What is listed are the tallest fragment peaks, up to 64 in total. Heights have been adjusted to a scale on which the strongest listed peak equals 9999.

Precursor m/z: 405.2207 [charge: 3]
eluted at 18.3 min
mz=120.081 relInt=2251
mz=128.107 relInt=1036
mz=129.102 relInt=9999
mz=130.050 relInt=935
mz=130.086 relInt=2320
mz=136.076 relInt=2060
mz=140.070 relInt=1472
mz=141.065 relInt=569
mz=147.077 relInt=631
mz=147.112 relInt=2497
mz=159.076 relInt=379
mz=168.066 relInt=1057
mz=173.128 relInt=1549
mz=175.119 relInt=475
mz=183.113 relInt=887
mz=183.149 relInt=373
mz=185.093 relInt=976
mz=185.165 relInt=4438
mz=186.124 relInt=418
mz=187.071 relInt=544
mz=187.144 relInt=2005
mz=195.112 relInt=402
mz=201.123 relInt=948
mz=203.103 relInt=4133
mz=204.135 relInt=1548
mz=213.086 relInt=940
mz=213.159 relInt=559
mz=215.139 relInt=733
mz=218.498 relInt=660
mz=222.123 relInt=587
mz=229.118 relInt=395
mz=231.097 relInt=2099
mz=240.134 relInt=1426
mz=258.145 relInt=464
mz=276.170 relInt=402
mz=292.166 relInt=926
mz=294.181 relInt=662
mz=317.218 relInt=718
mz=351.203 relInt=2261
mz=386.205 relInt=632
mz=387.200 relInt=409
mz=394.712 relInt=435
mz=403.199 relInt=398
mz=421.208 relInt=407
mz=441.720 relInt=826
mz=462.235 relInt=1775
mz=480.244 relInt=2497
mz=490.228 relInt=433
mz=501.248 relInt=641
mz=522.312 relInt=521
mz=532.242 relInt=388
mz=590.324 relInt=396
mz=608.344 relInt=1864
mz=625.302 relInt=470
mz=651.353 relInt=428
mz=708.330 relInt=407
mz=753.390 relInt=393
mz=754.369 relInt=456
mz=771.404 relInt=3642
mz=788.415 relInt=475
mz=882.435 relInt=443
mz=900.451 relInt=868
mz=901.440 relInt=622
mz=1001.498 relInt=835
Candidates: {"IVTEYKEGFK": "99%"}
Theoretical neutral mass: 1212.6390 Da | Precursor mass error: +1.0 ppm | Backbone bonds with an ion: 8 of 9 | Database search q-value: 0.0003 | Precursor neutral mass: 1212.640 Da | Cleavage: one end was not made by the enzyme | Order not shown by the fragments: I1-V2
Fragment matches: y1 at 147.112, y2 at 294.181, y3 at 351.203, y4 at 480.244, y5 at 608.344, y6 at 771.404, y6^2 at 386.205, y7 at 900.451, y8 at 1001.498, y8^2 at 501.248, b2 at 213.159, y1-18 at 129.102, y1-17 at 130.086, y2-18 at 276.170, y4-18 at 462.235, y5-18 at 590.324, y6-18 at 753.390, y6-17 at 754.369, y7-18 at 882.435, y7-18^2 at 441.720, a2 at 185.165, int. EG-28 at 159.076, int. VT-28 at 173.128, int. VT-18 at 183.113, int. EG at 187.071, int. VT at 201.123, int. TE-28 at 203.103, int. TE-18 at 213.086, int. TE at 231.097, int. KE-18 at 240.134, int. KE at 258.145, int. YK at 292.166, int. EYK-18 at 403.199, int. EYK at 421.208, immonium F at 120.081, immonium Y at 136.076

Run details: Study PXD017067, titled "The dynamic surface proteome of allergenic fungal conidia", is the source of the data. Experimental condition: organism: Alternaria alternata; material: resting conidia. Protease used: trypsin. The instrument in this experiment was Q Exactive.